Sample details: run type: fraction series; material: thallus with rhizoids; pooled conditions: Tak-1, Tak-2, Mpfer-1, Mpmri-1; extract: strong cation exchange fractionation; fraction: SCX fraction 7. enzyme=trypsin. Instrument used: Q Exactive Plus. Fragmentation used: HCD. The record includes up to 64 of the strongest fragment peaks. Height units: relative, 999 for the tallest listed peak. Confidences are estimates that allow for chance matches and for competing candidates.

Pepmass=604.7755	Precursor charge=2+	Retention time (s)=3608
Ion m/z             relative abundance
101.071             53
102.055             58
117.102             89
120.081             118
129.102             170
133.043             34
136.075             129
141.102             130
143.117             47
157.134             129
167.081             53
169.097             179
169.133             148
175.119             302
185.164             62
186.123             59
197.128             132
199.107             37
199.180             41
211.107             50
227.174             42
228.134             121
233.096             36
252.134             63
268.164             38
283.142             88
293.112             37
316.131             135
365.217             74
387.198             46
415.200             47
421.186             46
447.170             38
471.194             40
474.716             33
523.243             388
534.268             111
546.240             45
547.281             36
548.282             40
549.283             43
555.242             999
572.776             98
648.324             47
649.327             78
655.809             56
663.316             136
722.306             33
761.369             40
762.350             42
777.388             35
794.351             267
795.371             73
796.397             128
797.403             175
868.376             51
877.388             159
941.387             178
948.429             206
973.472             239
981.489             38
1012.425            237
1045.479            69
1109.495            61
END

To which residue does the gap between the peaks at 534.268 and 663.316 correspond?
They sit 129.048 apart, and that matches glutamate (E) (residue mass 129.043).

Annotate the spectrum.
{"y9++": 555.242, "y9-CH4SO++": 523.243, "y1": 175.119, "y6": 794.351, "y8": 1012.425, "y8-CH4SO": 948.429, "y7": 941.387, "y7-CH4SO": 877.388, "a2": 169.133, "y5": 663.316, "int PAM(+15.99)": 316.131, "b2": 197.128, "y4": 534.268, "parent-CH4SO++": 572.776, "y9-CH4SO": 1045.479, "immonium E": 102.055, "b4": 415.200, "y3": 421.186, "b5": 546.240, "y7++": 471.194, "b3": 268.164, "int PAM(+15.99)M": 447.170}

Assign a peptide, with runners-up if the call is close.
VPAM(+15.99)MELMDR
Confidence: 99%